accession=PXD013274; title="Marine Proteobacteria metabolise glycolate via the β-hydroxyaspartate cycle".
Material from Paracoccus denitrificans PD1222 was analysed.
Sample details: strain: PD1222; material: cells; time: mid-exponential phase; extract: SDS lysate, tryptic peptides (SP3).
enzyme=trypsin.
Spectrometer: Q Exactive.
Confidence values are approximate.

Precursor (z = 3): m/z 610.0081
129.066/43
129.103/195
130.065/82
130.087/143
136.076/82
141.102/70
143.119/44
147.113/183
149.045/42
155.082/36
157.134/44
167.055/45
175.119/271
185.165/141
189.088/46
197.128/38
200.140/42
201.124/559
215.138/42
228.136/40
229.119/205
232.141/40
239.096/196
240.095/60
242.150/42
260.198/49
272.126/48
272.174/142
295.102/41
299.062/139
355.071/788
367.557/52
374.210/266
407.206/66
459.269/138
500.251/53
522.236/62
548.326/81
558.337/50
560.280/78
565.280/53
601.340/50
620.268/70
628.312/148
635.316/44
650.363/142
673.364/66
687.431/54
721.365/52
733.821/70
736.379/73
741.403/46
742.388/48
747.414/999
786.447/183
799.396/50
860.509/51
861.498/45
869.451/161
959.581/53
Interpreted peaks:
mz,ion
175.12,y1 +R
650.36,y6
747.41,y7 +P
374.21,y7(2+)
860.51,y8 +L
959.58,y9 +V
500.25,b4
628.31,b6 +AG
741.40,b7 +I
869.45,b8 +Q
272.17,a2
242.15,internal AGI
272.13,internal AEA
136.08,immonium Y
Assignment: LWAEAGIQVLPGAYLAR
Estimated confidence: confident, 99%
Monoisotopic mass: 1827.0043 Da
Error: -1.0 ppm
Bond coverage: 8 of 16
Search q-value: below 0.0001
Protein: Aminotransferase (Pden_2672, A1B5G5)
Position in protein: 343-359
Protein's organism: Paracoccus denitrificans
Order not shown by the fragments: L1-E4, A5-G6, G12-A16